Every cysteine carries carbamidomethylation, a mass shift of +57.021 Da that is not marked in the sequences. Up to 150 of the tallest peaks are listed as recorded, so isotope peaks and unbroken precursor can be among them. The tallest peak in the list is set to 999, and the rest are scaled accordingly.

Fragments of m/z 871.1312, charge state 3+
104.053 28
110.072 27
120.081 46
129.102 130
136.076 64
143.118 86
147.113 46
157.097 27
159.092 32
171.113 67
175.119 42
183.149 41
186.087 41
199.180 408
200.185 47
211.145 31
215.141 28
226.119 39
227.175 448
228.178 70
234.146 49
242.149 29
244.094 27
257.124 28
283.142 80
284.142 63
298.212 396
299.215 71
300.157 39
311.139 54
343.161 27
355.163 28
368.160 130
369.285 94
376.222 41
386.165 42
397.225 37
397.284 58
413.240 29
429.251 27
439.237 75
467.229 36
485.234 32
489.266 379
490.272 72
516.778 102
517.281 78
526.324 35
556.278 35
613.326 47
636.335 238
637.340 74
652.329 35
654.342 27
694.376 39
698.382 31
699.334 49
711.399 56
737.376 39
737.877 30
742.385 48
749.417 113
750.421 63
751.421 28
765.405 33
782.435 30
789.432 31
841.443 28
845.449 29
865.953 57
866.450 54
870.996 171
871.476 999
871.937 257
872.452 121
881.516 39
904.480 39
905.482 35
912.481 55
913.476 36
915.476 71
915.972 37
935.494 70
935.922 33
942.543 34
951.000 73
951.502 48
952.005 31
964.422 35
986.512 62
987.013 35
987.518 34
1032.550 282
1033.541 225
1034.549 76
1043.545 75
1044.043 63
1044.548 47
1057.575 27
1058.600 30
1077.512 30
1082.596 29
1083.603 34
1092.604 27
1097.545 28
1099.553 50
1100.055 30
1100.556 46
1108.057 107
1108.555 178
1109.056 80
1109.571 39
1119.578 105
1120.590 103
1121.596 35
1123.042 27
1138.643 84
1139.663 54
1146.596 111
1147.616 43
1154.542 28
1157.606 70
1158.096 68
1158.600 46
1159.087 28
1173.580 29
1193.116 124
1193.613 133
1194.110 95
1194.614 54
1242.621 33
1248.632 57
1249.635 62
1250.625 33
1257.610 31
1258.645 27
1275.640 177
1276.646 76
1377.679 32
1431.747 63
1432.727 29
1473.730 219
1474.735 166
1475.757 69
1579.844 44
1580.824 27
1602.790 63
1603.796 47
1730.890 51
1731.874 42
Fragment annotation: 120.081 = imm F, 129.102 = y1-H2O, 143.118 = AV-CO internal, 147.113 = y1, 159.092 = imm W, 171.113 = AV internal, 186.087 = NA internal, 199.180 = a2, 200.185 = a2 isotope, 226.119 = PQ internal, 227.175 = b2, 228.178 = b2 isotope, 234.146 = y2, 242.149 = AAV internal, 244.094 = EN internal, 257.124 = NAA internal, 284.142 = PW internal, 298.212 = b3, 299.215 = b3 isotope, 300.157 = AVE internal, 343.161 = VEN internal, 355.163 = EPQ internal, 369.285 = a4, 386.165 = ENAA internal, 397.225 = PWL internal, 397.284 = b4, 413.240 = LAVE internal, 489.266 = y5, 490.272 = y5 isotope, 516.778 = y9++, 517.281 = y9++ isotope, 526.324 = b5, 636.335 = y6, 637.340 = y6 isotope, 694.376 = b7-NH3, 711.399 = b7, 737.376 = y13++, 737.877 = y13++ isotope, 749.417 = y7, 750.421 = y7 isotope, 751.421 = y7 2nd isotope, 765.405 = b8-NH3, 782.435 = b8, 865.953 = y15++, 866.450 = y15++ isotope, 881.516 = b9, 915.476 = y16++, 915.972 = y16++ isotope, 935.494 = y8, 951.000 = y17++, 951.502 = y17++ isotope, 952.005 = y17++ 2nd isotope, 986.512 = y18++, 987.013 = y18++ isotope, 987.518 = y18++ 2nd isotope, 1032.550 = y9, 1043.545 = y19++, 1044.043 = y19++ isotope, 1044.548 = y19++ 2nd isotope, 1099.553 = y20-NH3++, 1100.055 = y20-NH3++ isotope, 1100.556 = y20-NH3++ 2nd isotope, 1108.057 = y20++, 1108.555 = y20++ isotope, 1109.056 = y20++ 2nd isotope, 1119.578 = y10, 1120.590 = y10 isotope, 1121.596 = y10 2nd isotope, 1138.643 = b11, 1157.606 = y21++, 1193.116 = y22++, 1193.613 = y22++ isotope, 1194.110 = y22++ 2nd isotope, 1194.614 = y22++ 3rd isotope, 1248.632 = y11, 1249.635 = y23++, 1473.730 = y13, 1474.735 = y13 isotope, 1475.757 = b14-NH3, 1579.844 = b15, 1602.790 = y14, 1603.796 = y14 isotope, 1730.890 = y15
Likeliest peptide: LLAVENAAVKEPQESPWLFPSASK
Estimated confidence: near certain
Lower-ranked matches: nothing close
Mods: none
Chemical formula: C120H187N29O36
Theoretical neutral mass: 2610.3694 Da
Bond coverage: 20 of 23
Observed mass: 2610.372 Da

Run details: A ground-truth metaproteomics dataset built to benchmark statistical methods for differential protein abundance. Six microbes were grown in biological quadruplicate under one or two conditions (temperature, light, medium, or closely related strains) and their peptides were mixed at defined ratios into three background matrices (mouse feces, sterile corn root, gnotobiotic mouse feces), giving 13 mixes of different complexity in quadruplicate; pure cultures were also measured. Protease used: trypsin. Instrument: Orbitrap Exploris 480; fragmentation: HCD.